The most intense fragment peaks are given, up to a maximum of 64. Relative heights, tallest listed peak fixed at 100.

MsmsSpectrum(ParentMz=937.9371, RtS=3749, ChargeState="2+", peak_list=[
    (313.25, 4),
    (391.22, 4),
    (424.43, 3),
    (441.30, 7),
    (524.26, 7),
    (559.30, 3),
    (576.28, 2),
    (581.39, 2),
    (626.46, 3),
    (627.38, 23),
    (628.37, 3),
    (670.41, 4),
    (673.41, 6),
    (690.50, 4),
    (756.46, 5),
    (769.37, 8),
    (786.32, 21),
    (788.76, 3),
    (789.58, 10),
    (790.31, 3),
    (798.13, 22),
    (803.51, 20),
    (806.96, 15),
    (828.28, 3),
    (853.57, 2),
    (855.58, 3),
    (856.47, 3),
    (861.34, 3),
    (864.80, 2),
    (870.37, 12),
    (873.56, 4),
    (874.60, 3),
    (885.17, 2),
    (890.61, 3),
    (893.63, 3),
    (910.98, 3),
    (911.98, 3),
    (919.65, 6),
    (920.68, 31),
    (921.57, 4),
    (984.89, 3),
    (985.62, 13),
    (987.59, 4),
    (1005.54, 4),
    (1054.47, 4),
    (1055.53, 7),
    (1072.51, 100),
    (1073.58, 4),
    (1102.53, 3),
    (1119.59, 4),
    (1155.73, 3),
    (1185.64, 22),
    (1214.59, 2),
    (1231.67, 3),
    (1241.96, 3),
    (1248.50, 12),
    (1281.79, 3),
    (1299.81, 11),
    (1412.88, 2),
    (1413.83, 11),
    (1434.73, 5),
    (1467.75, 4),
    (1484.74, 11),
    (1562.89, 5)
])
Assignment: YVQANNISDNEWQQR(+10)
Match confidence: 99%
Other possibilities: -
Elemental formula: C73[13C]6H117N21[15N]4O28 | Calculated monoisotopic mass: 1873.8583 Da | Intensity explained: 76% | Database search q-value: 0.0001 | Observed mass: 1873.860 Da
Ions assigned: y2 (313.25); y3 (441.30); y4 (627.38); y5 (756.46); y6 (870.37); y7 (985.62); y8 (1072.51); y9 (1185.64); y10 (1299.81); y11 (1413.83); y12 (1484.74); y13^2 (806.96); y14^2 (856.47); b3 (391.22); b5 (576.28); b6 (690.50); b7 (803.51); b8 (890.61); b9 (1005.54); b10 (1119.59); b11 (1248.50); b12 (1434.73); b13 (1562.89); y8-H2O (1054.47); y8-NH3 (1055.53); y12-NH3 (1467.75); y13-H2O^2 (798.13); b5-NH3 (559.30); b6-NH3 (673.41); b7-NH3 (786.32); b8-NH3 (873.56); b9-H2O (987.59); b10-NH3 (1102.53); b11-NH3 (1231.67); y4 M+1 (628.37); b8-NH3 M+1 (874.60); y8 M+1 (1073.58)

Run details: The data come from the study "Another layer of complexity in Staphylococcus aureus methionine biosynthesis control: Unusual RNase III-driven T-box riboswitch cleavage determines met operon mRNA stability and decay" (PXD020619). Organism of origin: Staphylococcus aureus subsp. aureus str. Newman. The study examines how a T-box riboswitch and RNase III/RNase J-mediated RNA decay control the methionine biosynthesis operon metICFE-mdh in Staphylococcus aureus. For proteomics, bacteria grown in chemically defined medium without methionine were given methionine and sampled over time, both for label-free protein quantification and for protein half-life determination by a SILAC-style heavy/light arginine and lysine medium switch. The digesting enzyme was trypsin. Fragmentation was carried out by CID. Fragment tolerance: 0.5 m/z.